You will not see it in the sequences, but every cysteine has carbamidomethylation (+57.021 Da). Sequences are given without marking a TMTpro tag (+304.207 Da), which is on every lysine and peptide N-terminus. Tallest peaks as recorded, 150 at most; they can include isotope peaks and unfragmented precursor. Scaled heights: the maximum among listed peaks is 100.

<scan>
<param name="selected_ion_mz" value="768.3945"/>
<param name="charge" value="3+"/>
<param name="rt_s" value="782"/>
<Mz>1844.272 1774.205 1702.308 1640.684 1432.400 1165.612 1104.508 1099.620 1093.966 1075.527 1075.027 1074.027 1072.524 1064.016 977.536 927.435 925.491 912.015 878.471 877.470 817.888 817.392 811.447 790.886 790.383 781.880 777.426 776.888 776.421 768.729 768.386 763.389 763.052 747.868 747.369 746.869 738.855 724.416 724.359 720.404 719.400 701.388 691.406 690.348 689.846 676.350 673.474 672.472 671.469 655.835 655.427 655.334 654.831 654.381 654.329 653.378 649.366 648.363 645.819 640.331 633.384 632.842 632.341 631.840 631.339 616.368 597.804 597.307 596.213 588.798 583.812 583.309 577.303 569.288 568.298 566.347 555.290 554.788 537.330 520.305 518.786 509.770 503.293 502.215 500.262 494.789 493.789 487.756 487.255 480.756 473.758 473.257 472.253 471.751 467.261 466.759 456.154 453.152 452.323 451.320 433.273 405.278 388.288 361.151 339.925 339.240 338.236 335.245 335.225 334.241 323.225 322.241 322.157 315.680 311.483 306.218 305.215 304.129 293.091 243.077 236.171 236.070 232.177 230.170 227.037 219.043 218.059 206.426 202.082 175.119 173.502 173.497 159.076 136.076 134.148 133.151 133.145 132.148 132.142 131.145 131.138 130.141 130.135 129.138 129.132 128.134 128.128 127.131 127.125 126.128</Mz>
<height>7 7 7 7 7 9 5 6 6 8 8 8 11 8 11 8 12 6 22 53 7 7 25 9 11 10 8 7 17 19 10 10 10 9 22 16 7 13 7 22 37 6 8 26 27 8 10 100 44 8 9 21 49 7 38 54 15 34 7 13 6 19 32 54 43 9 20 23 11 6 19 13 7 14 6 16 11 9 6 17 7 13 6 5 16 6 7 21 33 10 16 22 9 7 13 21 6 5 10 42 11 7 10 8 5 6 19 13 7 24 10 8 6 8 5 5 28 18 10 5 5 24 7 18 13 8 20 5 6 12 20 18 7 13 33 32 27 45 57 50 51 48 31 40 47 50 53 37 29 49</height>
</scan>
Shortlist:
  RTETANSENANSASDK [near certain, 99%]
PTMs: only the fixed ones; Monoisotopic mass: 2302.1646 Da; Mass error: -1.3 ppm; Explained intensity: 46%; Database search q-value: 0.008; Neutral mass: 2302.162 Da; Residues the ladder does not order: R1-E3, T4-N6, S7-E8
Peak identities: 451.320 -> y1+, 566.347 -> y2+, 653.378 -> y3+, 724.416 -> y4+, 811.447 -> y5+, 925.491 -> y6+, 691.406 -> b3+, 977.536 -> b6+, 597.307 -> b8++, 654.329 -> b9++, 689.846 -> b10++, 746.869 -> b11++, 790.383 -> b12++, 480.756 -> b6-NH3++, 588.798 -> b8-NH3++, 645.819 -> b9-NH3++, 817.392 -> b13-NH3++, 305.215 -> cleaved tag, 126.128 -> reporter ion, 127.125 -> reporter ion, 127.131 -> reporter ion, 128.128 -> reporter ion, 128.134 -> reporter ion, 129.132 -> reporter ion, 129.138 -> reporter ion, 130.135 -> reporter ion, 130.141 -> reporter ion, 131.138 -> reporter ion, 131.145 -> reporter ion, 132.142 -> reporter ion, 132.148 -> reporter ion, 133.145 -> reporter ion, 133.151 -> reporter ion, 134.148 -> reporter ion, 306.218 -> cleaved tag M+1, 452.323 -> y1+ M+1, 597.804 -> b8++ M+1, 654.381 -> y3+ M+1, 654.831 -> b9++ M+1, 655.334 -> b9++ M+2, 655.835 -> b9++ M+3, 690.348 -> b10++ M+1, 747.369 -> b11++ M+1, 747.868 -> b11++ M+2, 790.886 -> b12++ M+1, 817.888 -> b13-NH3++ M+1

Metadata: The sample was prepared from Rattus norvegicus. Digested with trypsin. The instrument was Orbitrap Fusion, and the fragmentation method was HCD.